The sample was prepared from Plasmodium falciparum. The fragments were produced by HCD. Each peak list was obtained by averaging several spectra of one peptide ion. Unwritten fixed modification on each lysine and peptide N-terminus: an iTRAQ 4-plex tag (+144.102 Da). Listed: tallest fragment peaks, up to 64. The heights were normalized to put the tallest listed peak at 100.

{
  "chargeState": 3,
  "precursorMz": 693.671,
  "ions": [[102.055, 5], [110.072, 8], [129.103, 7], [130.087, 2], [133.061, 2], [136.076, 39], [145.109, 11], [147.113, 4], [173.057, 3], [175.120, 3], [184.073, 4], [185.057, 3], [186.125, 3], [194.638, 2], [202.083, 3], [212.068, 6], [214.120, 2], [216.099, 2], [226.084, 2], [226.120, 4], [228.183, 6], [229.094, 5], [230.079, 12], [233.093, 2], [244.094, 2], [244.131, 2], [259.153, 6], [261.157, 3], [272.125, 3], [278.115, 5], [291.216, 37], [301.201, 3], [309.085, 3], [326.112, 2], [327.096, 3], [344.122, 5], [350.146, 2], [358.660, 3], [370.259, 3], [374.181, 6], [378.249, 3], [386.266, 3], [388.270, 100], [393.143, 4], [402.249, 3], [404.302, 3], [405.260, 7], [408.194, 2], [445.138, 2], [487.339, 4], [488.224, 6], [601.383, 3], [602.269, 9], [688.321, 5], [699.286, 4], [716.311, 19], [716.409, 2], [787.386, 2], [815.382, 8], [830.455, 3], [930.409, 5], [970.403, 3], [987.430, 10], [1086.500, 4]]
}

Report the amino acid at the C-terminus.
Lysine (K)

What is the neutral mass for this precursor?
2077.991 Da, calculated as (m/z − 1.00728) × 3.

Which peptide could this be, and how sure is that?
#1 NDNNNVDGVYNDNVPK (very high)

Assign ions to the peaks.
y2 = 388.270; immonium Y = 136.076; y1 = 291.216; b5 = 716.311; internal-DN = 230.079; whole tag = 145.109; b8 = 987.430; b4 = 602.269; b6 = 815.382; b2 = 374.181; b1 = 259.153; b3 = 488.224; a5 = 688.321; internal-NN = 229.094; b7 = 930.409; internal-YN = 278.115; internal-DNN = 344.122; y3 = 487.339; internal-YND = 393.143; b9 = 1086.500; b5-NH3 = 699.286; y4 = 601.383; internal-DN-CO = 202.083; y6 = 830.455; y2-NH3^2 = 186.125; y2-H2O = 370.259; b8-NH3 = 970.403; internal-VDG = 272.125; internal-DG = 173.057; y5 = 716.409; a6 = 787.386; internal-NV = 214.120; y2^2 = 194.638